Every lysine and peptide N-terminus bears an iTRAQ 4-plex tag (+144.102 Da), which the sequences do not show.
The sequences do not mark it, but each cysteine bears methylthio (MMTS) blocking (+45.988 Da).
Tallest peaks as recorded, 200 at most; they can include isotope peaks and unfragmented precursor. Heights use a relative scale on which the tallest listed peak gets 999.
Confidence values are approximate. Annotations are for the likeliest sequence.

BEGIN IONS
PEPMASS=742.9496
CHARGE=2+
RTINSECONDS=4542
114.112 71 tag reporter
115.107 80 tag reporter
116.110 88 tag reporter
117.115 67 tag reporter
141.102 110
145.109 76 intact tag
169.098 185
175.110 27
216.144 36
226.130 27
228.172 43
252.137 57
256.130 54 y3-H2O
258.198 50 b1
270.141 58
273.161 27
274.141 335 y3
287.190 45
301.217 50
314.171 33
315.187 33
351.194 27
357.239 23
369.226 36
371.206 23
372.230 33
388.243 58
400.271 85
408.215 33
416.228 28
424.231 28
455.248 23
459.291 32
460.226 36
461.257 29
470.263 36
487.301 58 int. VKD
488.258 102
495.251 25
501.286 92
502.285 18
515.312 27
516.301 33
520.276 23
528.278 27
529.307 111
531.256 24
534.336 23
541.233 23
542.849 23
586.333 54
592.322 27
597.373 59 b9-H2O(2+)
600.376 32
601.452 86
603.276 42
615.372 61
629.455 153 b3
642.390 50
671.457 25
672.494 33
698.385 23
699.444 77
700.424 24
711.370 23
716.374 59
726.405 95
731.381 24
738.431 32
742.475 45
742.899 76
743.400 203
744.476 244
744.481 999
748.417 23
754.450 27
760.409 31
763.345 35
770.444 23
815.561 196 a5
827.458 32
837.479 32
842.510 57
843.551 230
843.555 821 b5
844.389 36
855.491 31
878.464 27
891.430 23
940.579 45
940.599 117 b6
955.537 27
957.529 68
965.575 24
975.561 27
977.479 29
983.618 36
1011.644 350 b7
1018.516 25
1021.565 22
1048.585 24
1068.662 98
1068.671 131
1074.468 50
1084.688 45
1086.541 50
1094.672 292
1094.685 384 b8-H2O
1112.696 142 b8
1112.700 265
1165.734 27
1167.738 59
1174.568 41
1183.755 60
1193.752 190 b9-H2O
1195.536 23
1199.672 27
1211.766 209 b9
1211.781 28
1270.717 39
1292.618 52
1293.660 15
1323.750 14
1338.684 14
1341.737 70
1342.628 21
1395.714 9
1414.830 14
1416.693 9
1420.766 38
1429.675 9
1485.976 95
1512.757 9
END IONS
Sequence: LVKDVPATVPAS, secure, 98%
Modifications: only the fixed ones; Elemental formula: C62[13C]6H117N15[15N]2O19; Bond coverage: 7 of 11; Source protein: Uncharacterized protein (DN052_15265, A0A2W1KCF7); Neutral mass: 1483.885 Da; Order taken from the database: V2-K3, D4-V5, P10-S12

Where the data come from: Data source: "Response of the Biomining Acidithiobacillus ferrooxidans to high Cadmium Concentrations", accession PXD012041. The sample is from Acidithiobacillus ferrooxidans ATCC 53993. Cells washed, sonicated; proteins precipitated, reduced (TCEP), alkylated (MMTS), trypsin-digested, iTRAQ 4-plex labelled (114 control, 115 adapted 100 mM CdSO4, 116 75 mM CdSO4 shock), pooled; nanoLC C18 250 min gradient, TripleTOF 5600 IDA. Experimental condition: strain: ATCC 53993; material: cells; itraq mix: control (114), adapted to 100 mM CdSO4 (115), 60 min shock in 75 mM CdSO4 (116). Proteolysis was carried out with trypsin. Data acquired on TripleTOF 5600.